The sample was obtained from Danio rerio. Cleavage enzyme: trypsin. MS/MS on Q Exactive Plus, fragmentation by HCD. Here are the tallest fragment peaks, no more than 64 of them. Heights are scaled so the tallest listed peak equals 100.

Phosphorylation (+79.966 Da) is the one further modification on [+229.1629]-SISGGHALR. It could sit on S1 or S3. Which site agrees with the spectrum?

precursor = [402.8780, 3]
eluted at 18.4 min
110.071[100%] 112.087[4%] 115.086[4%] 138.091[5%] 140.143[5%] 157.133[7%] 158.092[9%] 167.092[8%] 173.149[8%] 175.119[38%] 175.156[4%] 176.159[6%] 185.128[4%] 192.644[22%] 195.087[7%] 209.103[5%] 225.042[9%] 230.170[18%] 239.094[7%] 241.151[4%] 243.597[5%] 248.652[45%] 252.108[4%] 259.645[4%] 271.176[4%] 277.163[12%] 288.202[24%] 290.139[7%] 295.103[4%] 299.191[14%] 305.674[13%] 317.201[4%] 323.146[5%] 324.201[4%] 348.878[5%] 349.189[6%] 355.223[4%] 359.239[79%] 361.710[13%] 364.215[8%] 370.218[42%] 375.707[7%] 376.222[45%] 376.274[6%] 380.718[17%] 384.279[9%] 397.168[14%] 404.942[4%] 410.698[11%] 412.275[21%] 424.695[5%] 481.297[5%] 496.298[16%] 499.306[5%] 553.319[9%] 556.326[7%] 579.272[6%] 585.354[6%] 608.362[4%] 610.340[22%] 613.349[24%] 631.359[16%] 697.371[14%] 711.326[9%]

y7++ at 349.189, b1 at 397.168 and y7 at 697.371: consistent with S1, not with S3. It sits on S1: [+229.1629]-S[+79.9663]ISGGHALR.

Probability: 0.99
Interpreted peaks:
175.119	y1
288.202	y2
359.239	y3
496.298	y4
248.652	y4++
553.319	y5
277.163	y5++
610.340	y6
305.674	y6++
697.371	y7
349.189	y7++
397.168	b1
711.326	b5
424.695	b6++
158.092	y1-NH3
271.176	y2-NH3
412.275	b2-H3PO4
499.306	b3-H3PO4
579.272	b3-H2O
556.326	b4-H3PO4
613.349	b5-H3PO4
375.707	b6-H3PO4++
370.218	precursor-H3PO4+++
157.133	internal AL-CO
167.092	internal GH-CO
185.128	internal AL
195.087	internal GH
209.103	internal HA
252.108	internal GGH
323.146	internal GGHA
110.071	H immonium
112.087	R-NH3 immonium
230.170	intact tag